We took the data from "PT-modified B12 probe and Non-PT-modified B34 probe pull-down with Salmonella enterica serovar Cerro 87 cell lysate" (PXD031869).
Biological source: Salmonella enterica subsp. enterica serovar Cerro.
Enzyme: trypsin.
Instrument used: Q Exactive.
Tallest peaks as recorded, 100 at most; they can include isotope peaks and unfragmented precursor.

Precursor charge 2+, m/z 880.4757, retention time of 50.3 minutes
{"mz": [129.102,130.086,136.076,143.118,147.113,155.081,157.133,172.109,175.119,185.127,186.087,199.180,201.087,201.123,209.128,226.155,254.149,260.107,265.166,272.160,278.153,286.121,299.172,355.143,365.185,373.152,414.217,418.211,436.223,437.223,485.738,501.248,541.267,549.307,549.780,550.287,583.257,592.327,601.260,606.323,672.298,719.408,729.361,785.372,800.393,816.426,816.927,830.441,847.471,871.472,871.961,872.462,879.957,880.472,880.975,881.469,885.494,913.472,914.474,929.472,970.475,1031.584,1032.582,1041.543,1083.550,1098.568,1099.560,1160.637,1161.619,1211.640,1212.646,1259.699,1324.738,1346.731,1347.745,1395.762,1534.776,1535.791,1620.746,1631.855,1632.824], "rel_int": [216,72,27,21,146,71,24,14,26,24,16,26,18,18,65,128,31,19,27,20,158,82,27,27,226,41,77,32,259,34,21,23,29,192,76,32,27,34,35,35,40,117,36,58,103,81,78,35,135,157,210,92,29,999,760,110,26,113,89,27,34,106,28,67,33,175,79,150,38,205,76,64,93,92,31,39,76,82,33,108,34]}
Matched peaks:
147.113: y(1) +K
278.153: y(2) +M
365.185: y(3) +S
436.223: y(4) +A
549.307: y(5) +I
719.408: y(7) +GI
847.471: y(8) +Q
1031.584: y(10) +AI
1160.637: y(11) +E
1259.699: y(12) +V
1346.731: y(13) +S
1534.776: y(15) +GM
1631.855: y(16) +P
816.426: y(16)++
226.155: b(2) +KP
414.217: b(4) +GM
501.248: b(5) +S
729.361: b(7) +VE
800.393: b(8) +A
913.472: b(9) +I
1041.543: b(10) +Q
1098.568: b(11) +G
549.780: b(11)++
1211.640: b(12) +I
606.323: b(12)++
1324.738: b(13) +I
1395.762: b(14) +A
129.102: y(1)-H2O
130.086: y(1)-NH3
418.211: y(4)-H2O
830.441: y(8)-NH3
209.128: b(2)-NH3
265.166: b(3)-H2O
541.267: b(11)-NH3++
871.472: prec-H2O++
871.961: prec-NH3++
880.472: prec++
155.081: int. PG
157.133: int. AI-CO
185.127: int. AI
186.087: int. QG
201.087: int. EA
254.149: int. IAS-H2O
272.160: int. IAS
286.121: int. PGM
299.172: int. IQG
373.152: int. PGMS
601.260: int. PGMSVE
437.223: y(4) iso1
550.287: b(11)++ iso1
816.927: y(16)++ iso1
872.462: prec-NH3++ iso1
880.975: prec++ iso1
881.469: prec++ iso2
914.474: b(9) iso1
1032.582: y(10) iso1
1212.646: b(12) iso1
1347.745: y(13) iso1
1535.791: y(15) iso1
First choice: KPGMSVEAIQGIIASMK
Certainty: 0.99
Next best: none close
Modified residues: none
Molecular formula: C76H134N20O23S2
Monoisotopic mass: 1758.9372 Da
Matched intensity: 91%
Cleavages seen: 15 of 16
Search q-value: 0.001
Precursor neutral mass: 1758.937 Da
Specificity: one end was not made by the enzyme